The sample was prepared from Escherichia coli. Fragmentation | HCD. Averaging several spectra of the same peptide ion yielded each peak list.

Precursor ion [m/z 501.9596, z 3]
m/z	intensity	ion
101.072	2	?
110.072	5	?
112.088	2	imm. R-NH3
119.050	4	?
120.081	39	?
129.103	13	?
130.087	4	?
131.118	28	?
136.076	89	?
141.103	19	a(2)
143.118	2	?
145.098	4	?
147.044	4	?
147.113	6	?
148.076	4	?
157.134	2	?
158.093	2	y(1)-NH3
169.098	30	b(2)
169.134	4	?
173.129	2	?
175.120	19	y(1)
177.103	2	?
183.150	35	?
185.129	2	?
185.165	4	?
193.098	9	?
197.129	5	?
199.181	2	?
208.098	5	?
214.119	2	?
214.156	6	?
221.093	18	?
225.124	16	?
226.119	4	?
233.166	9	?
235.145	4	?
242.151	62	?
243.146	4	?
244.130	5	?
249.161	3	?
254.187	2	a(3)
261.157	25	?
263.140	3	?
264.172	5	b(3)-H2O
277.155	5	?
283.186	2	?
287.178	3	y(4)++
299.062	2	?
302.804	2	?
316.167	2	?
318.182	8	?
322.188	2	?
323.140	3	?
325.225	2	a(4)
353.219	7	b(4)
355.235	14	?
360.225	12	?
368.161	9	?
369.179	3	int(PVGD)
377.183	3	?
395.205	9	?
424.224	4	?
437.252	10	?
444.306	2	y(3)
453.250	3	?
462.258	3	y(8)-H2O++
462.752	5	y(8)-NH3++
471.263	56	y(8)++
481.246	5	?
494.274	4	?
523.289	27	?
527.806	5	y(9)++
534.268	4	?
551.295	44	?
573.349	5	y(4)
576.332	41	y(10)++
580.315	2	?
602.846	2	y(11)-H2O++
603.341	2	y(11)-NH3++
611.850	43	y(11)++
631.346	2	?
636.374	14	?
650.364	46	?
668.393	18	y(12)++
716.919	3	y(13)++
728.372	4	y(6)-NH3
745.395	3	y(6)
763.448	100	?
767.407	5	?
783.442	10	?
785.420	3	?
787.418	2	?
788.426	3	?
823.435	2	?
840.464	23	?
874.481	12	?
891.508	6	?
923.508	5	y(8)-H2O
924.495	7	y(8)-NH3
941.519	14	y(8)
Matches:
* APIAPIPVGDELRR 0.99
Chemical formula: C67H114N20O19; Matched intensity: 27%